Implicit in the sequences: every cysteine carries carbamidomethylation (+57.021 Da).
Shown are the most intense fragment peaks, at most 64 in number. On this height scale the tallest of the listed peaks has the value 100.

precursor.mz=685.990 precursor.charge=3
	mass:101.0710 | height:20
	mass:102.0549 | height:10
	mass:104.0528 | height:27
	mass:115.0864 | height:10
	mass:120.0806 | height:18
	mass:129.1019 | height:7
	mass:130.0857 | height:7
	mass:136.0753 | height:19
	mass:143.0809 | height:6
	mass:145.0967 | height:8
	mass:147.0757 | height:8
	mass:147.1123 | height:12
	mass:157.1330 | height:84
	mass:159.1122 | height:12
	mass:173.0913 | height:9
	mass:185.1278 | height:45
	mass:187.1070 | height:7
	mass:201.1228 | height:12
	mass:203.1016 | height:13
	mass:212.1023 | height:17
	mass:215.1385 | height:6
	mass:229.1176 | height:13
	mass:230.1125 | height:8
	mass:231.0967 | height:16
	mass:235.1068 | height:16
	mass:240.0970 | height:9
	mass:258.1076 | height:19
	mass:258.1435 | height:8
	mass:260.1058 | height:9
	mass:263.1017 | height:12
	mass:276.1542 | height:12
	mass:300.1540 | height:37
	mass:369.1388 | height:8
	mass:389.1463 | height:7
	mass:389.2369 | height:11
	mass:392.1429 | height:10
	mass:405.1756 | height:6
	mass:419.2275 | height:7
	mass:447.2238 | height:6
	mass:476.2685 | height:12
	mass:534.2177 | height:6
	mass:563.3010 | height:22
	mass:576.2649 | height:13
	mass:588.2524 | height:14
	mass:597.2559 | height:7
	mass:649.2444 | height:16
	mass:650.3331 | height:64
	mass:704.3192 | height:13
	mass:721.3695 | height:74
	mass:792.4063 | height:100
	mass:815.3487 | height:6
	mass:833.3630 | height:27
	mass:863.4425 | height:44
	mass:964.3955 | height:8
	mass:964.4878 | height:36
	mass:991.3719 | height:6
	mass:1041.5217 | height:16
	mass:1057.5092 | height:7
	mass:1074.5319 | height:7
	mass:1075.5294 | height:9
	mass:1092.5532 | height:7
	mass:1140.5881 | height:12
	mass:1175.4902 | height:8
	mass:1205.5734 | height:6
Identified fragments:
147.1123,y1 +K
276.1542,y2 +E
389.2369,y3 +L
476.2685,y4 +S
563.3010,y5 +S
650.3331,y6 +S
721.3695,y7 +A
792.4063,y8 +A
863.4425,y9 +A
964.4878,y10 +T
1092.5532,y11 +Q
185.1278,b2 +AL
300.1540,b3 +D
447.2238,b4 +F
576.2649,b5 +E
704.3192,b6 +Q
833.3630,b7 +E
964.3955,b8 +M
129.1019,y1-H2O
130.0857,y1-NH3
258.1435,y2-H2O
1074.5319,y11-H2O
1075.5294,y11-NH3
1205.5734,y12-H2O
815.3487,b7-H2O
1175.4902,b10-H2O
157.1330,a2
419.2275,a4
115.0864,internal-AA-CO
143.0809,internal-AA
145.0967,internal-TA-CO
173.0913,internal-TA
201.1228,internal-SL
212.1023,internal-QT-H2O
229.1176,internal-LD
230.1125,internal-QT
235.1068,internal-DF-CO
240.0970,internal-EQ-H2O
258.1076,internal-EQ
260.1058,internal-MQ
263.1017,internal-DF
389.1463,internal-QEM
392.1429,internal-DFE
405.1756,internal-FEQ
534.2177,internal-FEQE
101.0710,immonium Q
102.0549,immonium E
104.0528,immonium M
120.0806,immonium F
Best hit: ALDFEQEMQTAAASSSLEK
P(correct): 0.99
Mods: none
Elemental formula: C86H138N22O34S
Matched intensity: 85%
Cleavages seen: 17 of 18
Measured neutral mass: 2054.948 Da
Cleavage: one end was not made by the enzyme
Stretches of unproven order: A1-L2

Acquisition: Species of origin: Actinia fragacea. Experimental condition: extract: SDT buffer protein extract, trypsin digest. Digestion protease: trypsin. Spectra from Q Exactive HF, fragmentation method HCD.